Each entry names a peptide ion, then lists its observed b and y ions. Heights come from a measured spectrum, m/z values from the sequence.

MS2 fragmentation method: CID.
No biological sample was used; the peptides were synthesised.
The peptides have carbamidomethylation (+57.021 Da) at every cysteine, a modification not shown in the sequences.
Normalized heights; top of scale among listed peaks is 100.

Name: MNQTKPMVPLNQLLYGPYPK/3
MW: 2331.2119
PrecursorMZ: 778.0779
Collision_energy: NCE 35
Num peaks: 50
244.166 10 y2
246.091 2 b2
252.644 1 y4^2
281.155 1 y5^2
302.150 1 b5^2
374.149 8 b3
407.229 2 y3
416.196 2 b7^2
419.229 3 y7^2
465.730 4 b8^2
475.197 7 b4
504.282 24 y4
514.257 7 b9^2
539.800 3 y9^2
561.303 65 y5
570.799 6 b10^2
596.822 7 y10^2
603.292 9 b5
627.820 6 b11^2
653.364 4 y11^2
691.850 17 b12^2
700.345 8 b6
701.890 100 y12^2
724.366 56 y6
748.392 37 b13^2
751.424 17 y13^2
804.934 11 b14^2
816.945 4 y14^2
831.385 4 b7
837.451 59 y7
865.471 16 y15^2
886.465 16 b15^2
914.976 12 b16^2
929.518 3 y16^2
930.454 78 b8
950.535 31 y8
963.502 7 b17^2
1027.506 38 b9
1044.072 13 y18^2
1045.034 25 b18^2
1078.593 15 y9
1093.560 21 b19^2
1101.093 7 y19^2
1140.590 11 b10
1192.636 13 y10
1254.633 3 b11
1305.720 1 y11
1382.692 1 b12
1402.773 6 y12
1608.860 1 b14

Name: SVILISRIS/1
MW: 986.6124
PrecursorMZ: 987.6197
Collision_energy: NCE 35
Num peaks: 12
300.192 6 b3
375.235 2 y3
413.276 15 b4
462.267 3 y4
526.360 8 b5
575.351 2 y5
613.392 2 b6
688.435 3 y6
769.493 100 b7
801.519 2 y7
882.577 60 b8
900.588 14 y8

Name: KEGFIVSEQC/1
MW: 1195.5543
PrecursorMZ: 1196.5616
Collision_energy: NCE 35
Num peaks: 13
436.150 1 y3
462.235 7 b4
523.182 18 y4
575.319 36 b5
622.250 20 y5
674.387 100 b6
735.334 14 y6
761.419 39 b7
882.403 4 y7
890.462 83 b8
939.424 12 y8
1018.520 50 b9
1068.467 15 y9

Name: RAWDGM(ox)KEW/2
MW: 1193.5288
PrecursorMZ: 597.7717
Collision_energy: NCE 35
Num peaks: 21
205.097 29 y1
228.146 7 b2
265.130 2 b4^2
305.139 1 y4^2
334.140 9 y2
367.158 2 b6^2
391.163 2 y6^2
414.225 12 b3
431.205 10 b7^2
462.235 20 y3
484.203 19 y7^2
495.727 93 b8^2
529.252 100 b4
609.270 3 y4
666.292 39 y5
733.309 50 b6
781.319 6 y6
861.404 54 b7
967.398 2 y7
990.446 27 b8
1038.435 2 y8

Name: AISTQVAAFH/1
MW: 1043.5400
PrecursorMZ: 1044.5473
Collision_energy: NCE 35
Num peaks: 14
303.145 4 y2
373.208 1 b4
374.182 13 y3
445.219 26 y4
501.267 2 b5
544.288 18 y5
600.335 12 b6
671.372 17 b7
672.346 7 y6
742.409 49 b8
773.394 22 y7
860.426 28 y8
889.478 100 b9
973.510 4 y9

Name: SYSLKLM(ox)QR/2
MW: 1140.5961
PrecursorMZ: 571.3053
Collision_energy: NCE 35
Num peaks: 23
175.119 3 y1
251.103 17 b2
282.152 1 y4^2
290.160 1 b5^2
303.178 9 y2
338.135 24 b3
346.200 13 y5^2
346.703 4 b6^2
402.742 18 y6^2
420.220 2 b7^2
446.258 97 y7^2
450.213 36 y3
451.219 12 b4
527.789 14 y8^2
563.297 100 y4
579.314 4 b5
691.392 63 y5
692.398 36 b6
804.476 21 y6
839.433 7 b7
891.508 37 y7
967.492 5 b8
1054.571 1 y8

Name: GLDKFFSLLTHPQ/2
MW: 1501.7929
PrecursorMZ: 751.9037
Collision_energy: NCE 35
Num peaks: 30
244.129 31 y2
286.140 2 b3
381.188 8 y3
398.205 1 b7^2
398.222 1 y7^2
414.235 11 b4
471.756 1 y8^2
482.236 16 y4
511.289 1 b9^2
545.290 1 y9^2
561.303 37 b5
595.320 35 y5
609.338 31 y10^2
630.343 6 b11^2
666.851 22 y11^2
678.869 6 b12^2
708.372 47 b6
708.404 47 y6
723.393 2 y12^2
795.404 60 b7
795.436 60 y7
908.488 19 b8
942.504 100 y8
1021.572 17 b9
1089.573 82 y9
1122.619 16 b10
1217.668 2 y10
1259.678 52 b11
1332.695 1 y11
1356.731 1 b12

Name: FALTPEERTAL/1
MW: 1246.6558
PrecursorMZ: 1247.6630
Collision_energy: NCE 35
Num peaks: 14
433.245 2 b4
460.288 42 y4
530.297 4 b5
589.330 100 y5
659.340 1 b6
718.373 3 y6
788.383 1 b7
815.426 42 y7
916.473 28 y8
944.484 70 b8
1029.557 25 y9
1045.531 26 b9
1100.595 7 y10
1116.568 45 b10

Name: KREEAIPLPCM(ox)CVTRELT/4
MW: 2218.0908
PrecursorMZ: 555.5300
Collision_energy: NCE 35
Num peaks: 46
205.447 1 b5^3
207.627 1 b3^2
233.150 7 y2
243.141 3 b6^3
259.650 2 y4^2
275.492 1 b7^3
285.203 4 b2
307.666 5 b5^2
310.174 5 y5^2
313.187 4 b8^3
345.538 3 b9^3
359.708 3 y6^2
362.192 4 y3
398.882 11 b10^3
414.246 17 b3
439.724 12 y7^2
513.241 25 y8^2
517.803 15 b9^2
518.293 19 y4
534.260 50 b13^3
543.289 62 b4
593.257 4 y9^2
597.819 31 b10^2
614.326 18 b5
619.341 100 y5
641.783 9 y10^2
671.336 37 b11^2
698.325 9 y11^2
718.409 27 y6
727.410 68 b6
746.852 55 y12^2
751.352 44 b12^2
800.886 7 b13^2
803.393 1 y13^2
824.462 6 b7
851.410 5 b14^2
878.440 20 y7
903.433 1 y15^2
929.460 1 b15^2
937.547 6 b8
993.982 17 b16^2
1025.475 3 y8
1034.599 1 b9
1050.524 1 b17^2
1185.506 1 y9
1501.696 1 b12

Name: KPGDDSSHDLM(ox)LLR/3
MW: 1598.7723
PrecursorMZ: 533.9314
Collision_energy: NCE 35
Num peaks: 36
175.119 3 y1
201.147 1 y3^2
226.155 2 b2
257.119 1 b5^2
283.176 1 b3
288.203 2 y2
331.207 1 y5^2
344.151 1 b7^2
388.720 1 y6^2
398.203 8 b4
401.287 4 y3
412.680 8 b8^2
457.250 8 y7^2
470.194 18 b9^2
500.766 4 y8^2
526.736 5 b10^2
544.282 16 y9^2
548.323 6 y4
600.253 5 b11^2
600.262 5 b6
601.795 12 y10^2
656.796 5 b12^2
659.309 2 y11^2
661.407 11 y5
687.820 14 y12^2
713.338 6 b13^2
736.346 100 y13^2
776.433 16 y6
824.353 1 b8
913.492 1 y7
939.380 1 b9
1000.524 1 y8
1052.464 1 b10
1087.556 1 y9
1199.500 1 b11
1202.583 1 y10

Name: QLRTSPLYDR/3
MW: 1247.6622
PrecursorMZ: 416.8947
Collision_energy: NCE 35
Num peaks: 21
175.119 5 y1
227.108 10 y3^2
242.150 1 b2
290.146 12 y2
293.669 6 b5^2
332.177 82 y5^2
342.195 19 b6^2
375.693 3 y6^2
398.737 33 b7^2
453.209 100 y3
480.269 3 b8^2
499.299 1 b4
504.267 10 y8^2
537.783 3 b9^2
560.809 3 y9^2
566.293 13 y4
586.331 15 b5
663.346 12 y5
683.383 1 b6
750.378 1 y6
796.468 2 b7

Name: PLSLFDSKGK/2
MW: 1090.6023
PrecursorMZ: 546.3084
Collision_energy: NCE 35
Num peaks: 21
204.134 5 y2
211.144 17 b2
298.176 13 b3
332.229 2 y3
341.182 1 y6^2
411.260 6 b4
419.261 18 y4
441.240 9 y8^2
444.745 1 b8^2
473.256 2 b9^2
497.782 12 y9^2
534.288 15 y5
558.329 2 b5
673.356 15 b6
681.357 36 y6
760.388 1 b7
794.441 15 y7
881.473 100 y8
888.483 6 b8
945.504 5 b9
994.557 9 y9